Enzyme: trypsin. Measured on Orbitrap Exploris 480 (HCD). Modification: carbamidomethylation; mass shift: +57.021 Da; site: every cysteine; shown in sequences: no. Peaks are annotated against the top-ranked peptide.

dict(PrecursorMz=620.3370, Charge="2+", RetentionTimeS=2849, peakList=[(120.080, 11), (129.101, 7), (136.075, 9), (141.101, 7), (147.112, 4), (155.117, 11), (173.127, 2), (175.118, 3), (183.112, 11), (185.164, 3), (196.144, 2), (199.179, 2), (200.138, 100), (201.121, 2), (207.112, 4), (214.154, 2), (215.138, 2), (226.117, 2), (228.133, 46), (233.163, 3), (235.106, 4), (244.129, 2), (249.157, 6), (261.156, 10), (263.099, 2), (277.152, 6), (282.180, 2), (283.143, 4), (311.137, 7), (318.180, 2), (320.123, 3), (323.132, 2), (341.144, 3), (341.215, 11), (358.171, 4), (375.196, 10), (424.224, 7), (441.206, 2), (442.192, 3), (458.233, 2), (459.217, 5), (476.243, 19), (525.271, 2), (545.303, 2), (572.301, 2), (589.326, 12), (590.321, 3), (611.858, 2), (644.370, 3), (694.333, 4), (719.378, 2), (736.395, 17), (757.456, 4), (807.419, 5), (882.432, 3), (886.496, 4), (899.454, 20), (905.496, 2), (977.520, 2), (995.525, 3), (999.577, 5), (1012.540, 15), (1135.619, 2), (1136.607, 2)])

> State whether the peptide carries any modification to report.
Modifications to report: none.

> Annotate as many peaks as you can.
200.138 a2; 228.133 b2; 899.454 y7; 476.243 y4; 736.395 y6; 1012.540 y8; 589.326 y5; 341.215 b3; 120.080 imm F; 375.196 y3; 261.156 y2; 136.075 imm Y; 311.137 internal-YF; 129.101 y1-H2O; 277.152 internal-IY; 249.157 internal-IY-CO; 459.217 y4-NH3; 358.171 y3-NH3; 147.112 y1; 283.143 internal-YF-CO; 882.432 y7-NH3; 215.138 internal-LT; 244.129 y2-NH3; 572.301 y5-NH3; 525.271 internal-YFLT; 458.233 y4-H2O

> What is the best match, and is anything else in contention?
NIIYFLTNNK
ID confidence: confident

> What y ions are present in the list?
y1, y2, y3, y4, y5, y6, y7 and y8.

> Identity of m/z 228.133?
mz=228.133; ion=b2; description=the first 2 residues (NI), charge 1+

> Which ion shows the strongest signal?
m/z 200.138 is due to a2, that is, the first 2 residues (NI), charge 1+, minus CO.

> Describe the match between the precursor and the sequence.
We calculate m/z 620.3402, so the error is -5.2 ppm.